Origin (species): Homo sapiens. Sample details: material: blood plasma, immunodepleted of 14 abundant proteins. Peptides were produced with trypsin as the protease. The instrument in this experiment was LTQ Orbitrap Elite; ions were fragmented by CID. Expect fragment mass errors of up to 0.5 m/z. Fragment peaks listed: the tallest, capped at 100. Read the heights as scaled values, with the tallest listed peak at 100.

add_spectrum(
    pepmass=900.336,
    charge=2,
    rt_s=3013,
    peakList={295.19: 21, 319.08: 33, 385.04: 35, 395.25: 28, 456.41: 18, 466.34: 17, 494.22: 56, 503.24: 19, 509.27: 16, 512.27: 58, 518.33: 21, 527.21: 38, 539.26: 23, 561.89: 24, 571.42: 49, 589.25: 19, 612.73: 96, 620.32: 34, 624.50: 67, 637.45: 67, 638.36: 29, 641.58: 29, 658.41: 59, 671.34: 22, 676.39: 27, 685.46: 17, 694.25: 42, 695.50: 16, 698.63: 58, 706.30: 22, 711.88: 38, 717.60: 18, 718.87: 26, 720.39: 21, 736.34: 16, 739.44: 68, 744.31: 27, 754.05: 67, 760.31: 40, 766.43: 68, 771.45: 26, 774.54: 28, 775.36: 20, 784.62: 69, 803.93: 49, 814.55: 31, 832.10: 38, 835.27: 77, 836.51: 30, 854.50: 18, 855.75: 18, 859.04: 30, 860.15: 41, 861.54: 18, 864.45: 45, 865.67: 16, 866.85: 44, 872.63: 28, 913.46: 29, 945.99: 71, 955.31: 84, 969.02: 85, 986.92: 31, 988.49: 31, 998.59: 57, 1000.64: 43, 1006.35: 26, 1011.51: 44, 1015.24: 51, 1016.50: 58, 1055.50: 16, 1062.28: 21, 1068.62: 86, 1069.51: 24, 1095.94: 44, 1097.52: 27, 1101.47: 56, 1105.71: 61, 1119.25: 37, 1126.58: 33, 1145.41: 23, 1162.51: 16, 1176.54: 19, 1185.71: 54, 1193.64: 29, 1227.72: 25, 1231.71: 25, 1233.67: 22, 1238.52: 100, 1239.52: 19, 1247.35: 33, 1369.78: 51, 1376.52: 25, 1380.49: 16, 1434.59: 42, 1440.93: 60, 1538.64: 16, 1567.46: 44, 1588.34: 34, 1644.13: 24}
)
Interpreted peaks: 624.50 y5 | 739.44 y6 | 854.50 y7 | 1101.47 y9 | 1238.52 y10 | 1369.78 y11 | 685.46 y11²⁺ | 814.55 y13²⁺ | 1176.54 b10 | 1380.49 b12 | 671.34 a6 | 1239.52 y10 M+1
Putative IDs: {"GDEEMHC(+57.02)SDDGFWSK": "85%"}
Elemental formula: C74H102N20O29S2
Explained intensity: 13%
Bonds covered: 8 of 14
From protein: Complement factor H (CFH, P08603)
Position in protein: 186-200
Measured neutral mass: 1798.657 Da
Peptide ends: one end was not made by the enzyme
Order not shown by the fragments: G1-D2, C7-S8, G11-F12, W13-K15